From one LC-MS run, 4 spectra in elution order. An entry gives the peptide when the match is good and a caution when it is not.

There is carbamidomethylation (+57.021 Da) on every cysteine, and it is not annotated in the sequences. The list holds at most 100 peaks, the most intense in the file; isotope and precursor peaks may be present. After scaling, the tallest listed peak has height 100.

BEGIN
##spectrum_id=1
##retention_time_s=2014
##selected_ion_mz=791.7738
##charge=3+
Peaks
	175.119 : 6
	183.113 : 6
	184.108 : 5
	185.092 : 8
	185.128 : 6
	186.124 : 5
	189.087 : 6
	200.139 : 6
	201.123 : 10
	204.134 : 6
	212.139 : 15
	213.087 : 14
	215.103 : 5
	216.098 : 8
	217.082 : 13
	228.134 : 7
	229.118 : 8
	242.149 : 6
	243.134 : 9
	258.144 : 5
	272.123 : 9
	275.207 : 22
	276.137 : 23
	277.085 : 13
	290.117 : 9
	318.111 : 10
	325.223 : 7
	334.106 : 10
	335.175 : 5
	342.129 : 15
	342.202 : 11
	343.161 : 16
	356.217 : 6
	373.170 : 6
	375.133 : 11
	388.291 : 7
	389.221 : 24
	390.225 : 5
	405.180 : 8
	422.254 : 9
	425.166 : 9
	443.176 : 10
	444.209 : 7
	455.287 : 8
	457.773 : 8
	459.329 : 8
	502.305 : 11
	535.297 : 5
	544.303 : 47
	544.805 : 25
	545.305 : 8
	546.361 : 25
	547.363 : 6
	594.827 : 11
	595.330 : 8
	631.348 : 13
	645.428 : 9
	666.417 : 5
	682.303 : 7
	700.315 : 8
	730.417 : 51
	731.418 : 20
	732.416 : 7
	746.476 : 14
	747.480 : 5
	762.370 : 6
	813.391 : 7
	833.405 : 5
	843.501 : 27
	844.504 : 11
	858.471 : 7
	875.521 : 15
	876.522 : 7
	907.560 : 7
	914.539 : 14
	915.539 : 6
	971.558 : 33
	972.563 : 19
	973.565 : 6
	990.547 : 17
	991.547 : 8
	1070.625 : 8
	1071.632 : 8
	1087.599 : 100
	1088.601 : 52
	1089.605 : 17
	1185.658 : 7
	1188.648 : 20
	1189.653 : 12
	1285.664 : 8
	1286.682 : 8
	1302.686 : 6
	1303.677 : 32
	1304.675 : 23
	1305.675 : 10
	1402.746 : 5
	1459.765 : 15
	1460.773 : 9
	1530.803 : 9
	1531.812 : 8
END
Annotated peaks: 275.207 is y2+ +KK | 388.291 is y3+ +I | 459.329 is y4+ +A | 546.361 is y5+ +S | 645.428 is y6+ +V | 746.476 is y7+ +T | 875.521 is y8+ +E | 990.547 is y9+ +D | 1087.599 is y10+ +P | 544.303 is y10++ | 1188.648 is y11+ +T | 594.827 is y11++ | 1303.677 is y12+ +N[Deamidated] | 1402.746 is y13+ +V | 1459.765 is y14+ +G | 1530.803 is y15+ +A | 276.137 is b2+ +M[Oxidation]K | 389.221 is b3+ +L | 502.305 is b4+ +I | 631.348 is b5+ +E | 730.417 is b6+ +V | 843.501 is b7+ +I | 422.254 is b7++ | 914.539 is b8+ +A | 457.773 is b8++ | 971.558 is b9+ +G | 1070.625 is b10+ +V | 1185.658 is b11+ +N[Deamidated] | 535.297 is y10-H2O++ | 1285.664 is y12-H2O+ | 212.139 is b2-CH4SO+ | 325.223 is b3-CH4SO+ | 666.417 is b6-CH4SO+ | 907.560 is b9-CH4SO+ | 183.113 is int TV-H2O | 185.092 is int PD-CO | 185.128 is int IA | 189.087 is int N[Deamidated]T-CO | 201.123 is int TV | 213.087 is int PD | 215.103 is int VN[Deamidated] | 217.082 is int N[Deamidated]T | 228.134 is int AGV | 229.118 is int EV | 242.149 is int IAG | 243.134 is int IE | 258.144 is int VSA | 272.123 is int GVN[Deamidated] | 342.129 is int PDE | 342.202 is int IEV | 343.161 is int AGVN[Deamidated] | 356.217 is int LIE | 373.170 is int GVN[Deamidated]T | 443.176 is int TPDE | 455.287 is int LIEV | 390.225 is b3+ isotope | 544.805 is y10++ isotope | 545.305 is y10++ 2nd isotope | 547.363 is y5+ isotope | 595.330 is y11++ isotope | 731.418 is b6+ isotope | 732.416 is b6+ 2nd isotope | 747.480 is y7+ isotope | 844.504 is b7+ isotope | 876.522 is y8+ isotope | 915.539 is b8+ isotope | 972.563 is b9+ isotope | 973.565 is b9+ 2nd isotope | 991.547 is y9+ isotope | 1071.632 is b10+ isotope | 1088.601 is y10+ isotope | 1089.605 is y10+ 2nd isotope | 1189.653 is y11+ isotope | 1304.675 is y12+ isotope | 1305.675 is y12+ 2nd isotope | 1460.773 is y14+ isotope | 1531.812 is y15+ isotope
Ranking:
  M[Oxidation]KLIEVIAGVN[Deamidated]TPDETVSAIKK, probability 0.99

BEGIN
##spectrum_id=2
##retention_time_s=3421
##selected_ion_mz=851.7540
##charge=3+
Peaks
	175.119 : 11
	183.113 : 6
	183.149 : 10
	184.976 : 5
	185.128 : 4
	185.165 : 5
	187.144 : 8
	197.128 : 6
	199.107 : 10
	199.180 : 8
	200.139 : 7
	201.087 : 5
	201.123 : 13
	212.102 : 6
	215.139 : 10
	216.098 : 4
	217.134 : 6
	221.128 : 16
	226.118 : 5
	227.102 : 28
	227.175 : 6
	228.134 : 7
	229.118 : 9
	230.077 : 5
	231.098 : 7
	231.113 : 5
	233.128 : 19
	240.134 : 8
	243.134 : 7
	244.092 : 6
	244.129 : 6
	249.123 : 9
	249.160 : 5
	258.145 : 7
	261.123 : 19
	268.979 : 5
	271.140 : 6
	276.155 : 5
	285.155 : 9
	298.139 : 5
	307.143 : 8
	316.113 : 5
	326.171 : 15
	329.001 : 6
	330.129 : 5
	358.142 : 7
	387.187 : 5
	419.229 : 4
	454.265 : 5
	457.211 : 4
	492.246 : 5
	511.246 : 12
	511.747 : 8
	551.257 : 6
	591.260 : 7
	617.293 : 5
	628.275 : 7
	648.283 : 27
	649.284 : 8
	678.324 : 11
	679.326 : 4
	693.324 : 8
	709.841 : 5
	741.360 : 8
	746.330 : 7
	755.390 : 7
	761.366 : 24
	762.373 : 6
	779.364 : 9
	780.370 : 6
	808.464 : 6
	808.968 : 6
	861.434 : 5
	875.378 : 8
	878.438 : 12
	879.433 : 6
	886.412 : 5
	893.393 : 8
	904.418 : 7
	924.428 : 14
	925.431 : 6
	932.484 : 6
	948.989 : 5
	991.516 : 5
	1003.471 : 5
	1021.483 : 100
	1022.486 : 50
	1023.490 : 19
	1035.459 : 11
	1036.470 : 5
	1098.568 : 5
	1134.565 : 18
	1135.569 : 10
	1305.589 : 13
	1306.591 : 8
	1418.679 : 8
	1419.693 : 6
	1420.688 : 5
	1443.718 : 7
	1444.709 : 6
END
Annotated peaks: 276.155 is y2+ +EK | 591.260 is y5+ +GEE | 648.283 is y6+ +G | 761.366 is y7+ +I | 924.428 is y8+ +Y | 1021.483 is y9+ +P | 511.246 is y9++ | 1134.565 is y10+ +I | 249.123 is b2+ +TF | 492.246 is b4+ +KD | 678.324 is b5+ +W | 904.418 is b7+ +PE | 1035.459 is b8+ +M | 1305.589 is b11+ +VGN | 1418.679 is b12+ +I | 709.841 is b12++ | 258.145 is y2-H2O+ | 387.187 is y3-H2O+ | 1003.471 is y9-H2O+ | 231.113 is b2-H2O+ | 886.412 is b7-H2O+ | 221.128 is a2+ | 228.134 is int IGG | 244.092 is int GGE | 271.140 is int VGN | 285.155 is int GNI | 316.113 is int GEE | 358.142 is int PEM | 457.211 is int PEMV | 617.293 is int PYIGGE | 628.275 is int PEMVGN | 511.747 is y9++ isotope | 649.284 is y6+ isotope | 679.326 is b5+ isotope | 762.373 is y7+ isotope | 925.431 is y8+ isotope | 1022.486 is y9+ isotope | 1023.490 is y9+ 2nd isotope | 1036.470 is b8+ isotope | 1135.569 is y10+ isotope | 1306.591 is b11+ isotope | 1419.693 is b12+ isotope | 1420.688 is b12+ 2nd isotope
Ranking:
  TFKDWPEMVGNIIPYIGGEEEK with an M+1 precursor, probability 0.99

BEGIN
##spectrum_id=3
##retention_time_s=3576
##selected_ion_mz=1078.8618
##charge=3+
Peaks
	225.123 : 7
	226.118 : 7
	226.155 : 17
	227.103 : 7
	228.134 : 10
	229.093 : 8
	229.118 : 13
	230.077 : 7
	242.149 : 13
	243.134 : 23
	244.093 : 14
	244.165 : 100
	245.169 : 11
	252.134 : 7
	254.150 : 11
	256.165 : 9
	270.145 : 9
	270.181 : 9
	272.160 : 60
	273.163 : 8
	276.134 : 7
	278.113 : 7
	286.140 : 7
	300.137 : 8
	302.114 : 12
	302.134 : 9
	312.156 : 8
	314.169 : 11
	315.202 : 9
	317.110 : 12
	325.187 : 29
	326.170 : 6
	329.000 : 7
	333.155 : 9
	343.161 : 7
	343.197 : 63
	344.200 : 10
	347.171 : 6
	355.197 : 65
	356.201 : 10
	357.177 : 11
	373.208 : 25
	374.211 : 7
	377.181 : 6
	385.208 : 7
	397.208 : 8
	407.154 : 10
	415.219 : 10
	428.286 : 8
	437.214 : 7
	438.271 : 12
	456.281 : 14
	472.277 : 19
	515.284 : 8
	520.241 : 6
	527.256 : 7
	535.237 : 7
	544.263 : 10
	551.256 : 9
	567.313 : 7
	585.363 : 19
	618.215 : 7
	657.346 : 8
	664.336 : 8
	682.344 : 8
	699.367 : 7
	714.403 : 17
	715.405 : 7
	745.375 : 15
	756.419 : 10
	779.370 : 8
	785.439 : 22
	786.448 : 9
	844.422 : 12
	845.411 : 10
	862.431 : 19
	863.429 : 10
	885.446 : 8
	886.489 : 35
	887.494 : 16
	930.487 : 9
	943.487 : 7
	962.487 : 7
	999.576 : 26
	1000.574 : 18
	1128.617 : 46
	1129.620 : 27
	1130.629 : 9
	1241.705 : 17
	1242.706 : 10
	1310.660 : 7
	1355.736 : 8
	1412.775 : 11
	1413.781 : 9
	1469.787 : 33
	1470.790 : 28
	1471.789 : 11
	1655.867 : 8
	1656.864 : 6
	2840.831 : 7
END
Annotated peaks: 244.165 is y2+ +PK | 373.208 is y3+ +E | 472.277 is y4+ +V | 585.363 is y5+ +I | 714.403 is y6+ +E | 785.439 is y7+ +A | 886.489 is y8+ +T | 999.576 is y9+ +L | 1128.617 is y10+ +E | 1241.705 is y11+ +I | 1355.736 is y12+ +N | 1412.775 is y13+ +G | 1469.787 is y14+ +G | 885.446 is y17++ +DGQ | 272.160 is b3+ +SIA | 343.197 is b4+ +A | 456.281 is b5+ +I | 699.367 is b7+ +EN | 862.431 is b8+ +Y | 226.155 is y2-H2O+ | 355.197 is y3-H2O+ | 254.150 is b3-H2O+ | 325.187 is b4-H2O+ | 438.271 is b5-H2O+ | 567.313 is b6-H2O+ | 682.344 is b7-NH3+ | 844.422 is b8-H2O+ | 845.411 is b8-NH3+ | 943.487 is b9-H2O+ | 315.202 is a4+ | 428.286 is a5+ | 225.123 is int IE-H2O | 227.103 is int EP | 228.134 is int NI | 229.093 is int GGN | 229.118 is int VE | 230.077 is int ND | 243.134 is int IE | 244.093 is int EN | 256.165 is int IAA | 278.113 is int NY | 302.114 is int DW | 302.134 is int TAE | 314.169 is int AIE | 317.110 is int SND | 326.170 is int VEP | 357.177 is int IEN | 377.181 is int NYV | 385.208 is int AAIE | 407.154 is int ENY | 415.219 is int ELTA | 520.241 is int IENY | 245.169 is y2+ isotope | 273.163 is b3+ isotope | 344.200 is b4+ isotope | 356.201 is y3-H2O+ isotope | 374.211 is y3+ isotope | 715.405 is y6+ isotope | 786.448 is y7+ isotope | 863.429 is b8+ isotope | 887.494 is y8+ isotope | 1000.574 is y9+ isotope | 1129.620 is y10+ isotope | 1130.629 is y10+ 2nd isotope | 1242.706 is y11+ isotope | 1413.781 is y13+ isotope | 1470.790 is y14+ isotope | 1471.789 is y14+ 2nd isotope
Ranking:
  SIAAIENYVSNDWDGQGGNIELTAEIVEPK with an M+2 precursor, probability 0.70
  SIAAIENYVSN[Deamidated]DWDGQGGNIELTAEIVEPK with an M+1 precursor, probability 0.25

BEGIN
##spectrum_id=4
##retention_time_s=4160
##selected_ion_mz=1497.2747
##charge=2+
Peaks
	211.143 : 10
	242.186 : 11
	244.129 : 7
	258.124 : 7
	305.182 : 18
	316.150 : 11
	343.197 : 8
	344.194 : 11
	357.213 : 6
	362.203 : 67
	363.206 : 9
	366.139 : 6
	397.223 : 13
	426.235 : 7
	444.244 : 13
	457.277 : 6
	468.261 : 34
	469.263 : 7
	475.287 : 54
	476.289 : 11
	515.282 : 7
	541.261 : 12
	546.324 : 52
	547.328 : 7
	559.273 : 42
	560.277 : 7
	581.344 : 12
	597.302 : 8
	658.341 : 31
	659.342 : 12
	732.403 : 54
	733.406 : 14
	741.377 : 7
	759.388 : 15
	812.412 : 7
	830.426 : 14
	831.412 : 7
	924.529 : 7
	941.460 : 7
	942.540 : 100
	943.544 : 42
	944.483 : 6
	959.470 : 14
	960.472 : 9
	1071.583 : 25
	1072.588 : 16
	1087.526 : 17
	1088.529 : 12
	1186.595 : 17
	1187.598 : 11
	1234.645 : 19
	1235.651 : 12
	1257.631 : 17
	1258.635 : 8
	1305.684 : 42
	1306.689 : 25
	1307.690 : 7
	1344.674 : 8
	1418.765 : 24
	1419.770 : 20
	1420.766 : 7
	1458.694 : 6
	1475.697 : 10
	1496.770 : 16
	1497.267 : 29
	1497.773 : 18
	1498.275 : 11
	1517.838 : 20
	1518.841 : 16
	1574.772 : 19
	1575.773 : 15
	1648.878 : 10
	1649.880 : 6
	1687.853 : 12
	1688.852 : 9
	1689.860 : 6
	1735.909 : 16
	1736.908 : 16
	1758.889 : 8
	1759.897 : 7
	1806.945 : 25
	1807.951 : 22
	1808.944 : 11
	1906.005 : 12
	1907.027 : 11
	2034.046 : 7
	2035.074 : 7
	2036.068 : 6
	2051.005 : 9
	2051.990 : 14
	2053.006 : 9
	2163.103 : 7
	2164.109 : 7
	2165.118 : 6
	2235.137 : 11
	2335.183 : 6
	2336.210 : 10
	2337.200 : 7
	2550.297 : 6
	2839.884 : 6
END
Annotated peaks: 305.182 is y3+ +TGK | 362.203 is y4+ +G | 475.287 is y5+ +I | 546.324 is y6+ +A | 732.403 is y7+ +W | 942.540 is y9+ +PI | 1071.583 is y10+ +E | 1234.645 is y11+ +Y | 1305.684 is y12+ +A | 1418.765 is y13+ +I | 1517.838 is y14+ +V | 1648.878 is y15+ +M | 1735.909 is y16+ +S | 1806.945 is y17+ +A | 1906.005 is y18+ +V | 2163.103 is y20+ +EQ | 2335.183 is y22+ +TA | 316.150 is b3+ +SDL | 444.244 is b4+ +K | 559.273 is b5+ +D | 658.341 is b6+ +V | 759.388 is b7+ +T | 830.426 is b8+ +A | 959.470 is b9+ +E | 1087.526 is b10+ +Q | 1186.595 is b11+ +V | 1257.631 is b12+ +A | 1344.674 is b13+ +S | 1475.697 is b14+ +M | 1574.772 is b15+ +V | 1687.853 is b16+ +I | 1758.889 is b17+ +A | 2051.005 is b19+ +YE | 344.194 is y4-H2O+ | 457.277 is y5-H2O+ | 924.529 is y9-H2O+ | 426.235 is b4-H2O+ | 541.261 is b5-H2O+ | 741.377 is b7-H2O+ | 812.412 is b8-H2O+ | 941.460 is b9-H2O+ | 1496.770 is parent++ | 211.143 is int PI | 242.186 is int LK | 244.129 is int KD | 258.124 is int WA | 343.197 is int KDV | 357.213 is int DLK | 397.223 is int PIW | 468.261 is int PIWA | 581.344 is int PIWAI | 363.206 is y4+ isotope | 469.263 is int PIWA isotope | 476.289 is y5+ isotope | 547.328 is y6+ isotope | 560.277 is b5+ isotope | 659.342 is b6+ isotope | 733.406 is y7+ isotope | 943.544 is y9+ isotope | 960.472 is b9+ isotope | 1072.588 is y10+ isotope | 1088.529 is b10+ isotope | 1187.598 is b11+ isotope | 1235.651 is y11+ isotope | 1258.635 is b12+ isotope | 1306.689 is y12+ isotope | 1307.690 is y12+ 2nd isotope | 1419.770 is y13+ isotope | 1420.766 is y13+ 2nd isotope | 1497.267 is parent++ isotope | 1497.773 is parent++ 2nd isotope | 1498.275 is parent++ 3rd isotope | 1518.841 is y14+ isotope | 1575.773 is b15+ isotope | 1649.880 is y15+ isotope | 1688.852 is b16+ isotope | 1689.860 is b16+ 2nd isotope | 1736.908 is y16+ isotope | 1759.897 is b17+ isotope | 1807.951 is y17+ isotope | 1808.944 is y17+ 2nd isotope | 2164.109 is y20+ isotope | 2165.118 is y20+ 2nd isotope
Ranking:
  SDLKDVTAEQVASMVIAYEPIWAIGTGK with an M+1 precursor, probability 0.99

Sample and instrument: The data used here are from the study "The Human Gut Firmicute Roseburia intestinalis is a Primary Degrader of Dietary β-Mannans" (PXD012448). The sample originates from Roseburia intestinalis L1-82. Sample conditions: strain: L1-82; genome: PRJNA30005; medium: YCFA with 0.5% glucose; time: mid-exponential phase. Proteins were subjected to digestion with trypsin. Instrument = Q Exactive; fragmentation = HCD.